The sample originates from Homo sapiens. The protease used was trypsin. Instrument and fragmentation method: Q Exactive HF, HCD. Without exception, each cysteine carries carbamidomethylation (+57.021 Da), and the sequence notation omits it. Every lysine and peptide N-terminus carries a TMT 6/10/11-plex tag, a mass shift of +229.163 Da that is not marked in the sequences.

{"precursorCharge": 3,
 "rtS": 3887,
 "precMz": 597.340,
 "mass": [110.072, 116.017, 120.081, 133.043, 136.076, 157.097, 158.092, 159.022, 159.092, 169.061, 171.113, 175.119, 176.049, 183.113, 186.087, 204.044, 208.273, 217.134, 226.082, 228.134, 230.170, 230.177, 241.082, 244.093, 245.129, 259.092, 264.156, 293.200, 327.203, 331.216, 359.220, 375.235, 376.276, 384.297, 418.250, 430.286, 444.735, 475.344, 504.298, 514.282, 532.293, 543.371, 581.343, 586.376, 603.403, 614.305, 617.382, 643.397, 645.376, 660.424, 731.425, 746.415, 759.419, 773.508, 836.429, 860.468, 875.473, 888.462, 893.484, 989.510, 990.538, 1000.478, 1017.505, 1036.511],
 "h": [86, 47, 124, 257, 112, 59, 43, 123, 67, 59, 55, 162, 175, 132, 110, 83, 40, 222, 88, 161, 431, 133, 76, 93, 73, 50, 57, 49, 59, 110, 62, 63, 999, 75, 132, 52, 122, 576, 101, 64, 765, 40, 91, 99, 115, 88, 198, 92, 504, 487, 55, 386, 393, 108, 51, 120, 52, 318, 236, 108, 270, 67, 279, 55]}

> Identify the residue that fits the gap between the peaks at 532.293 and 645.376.
Between the peaks lies a gap of 113.083, matching leucine or isoleucine (L/I), for which the residue mass is 113.084.

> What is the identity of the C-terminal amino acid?
That is lysine (K).

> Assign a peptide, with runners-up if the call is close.
  TSNLNEELGQVK | 99%

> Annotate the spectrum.
int(GQ-CO) (158.09) | int(LG) (171.11) | int(GQ) (186.09) | int(NE-H2O) (226.08) | int(NL) (228.13) | intact tag (230.17) | int(EE-H2O) (241.08) | int(NE) (244.09) | int(EE) (259.09) | b_1 (331.22) | y_1 (376.28) | b_2 (418.25) | y_2 (475.34) | a_3 (504.30) | b_3-H2O (514.28) | b_3 (532.29) | y_3-NH3 (586.38) | y_3 (603.40) | a_4 (617.38) | y_4-NH3 (643.40) | b_4 (645.38) | y_4 (660.42) | a_5 (731.43) | b_5 (759.42) | y_5 (773.51) | a_6 (860.47) | b_6 (888.46) | a_7 (989.51) | b_7-NH3 (1000.48) | b_7 (1017.51)

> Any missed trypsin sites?
Zero.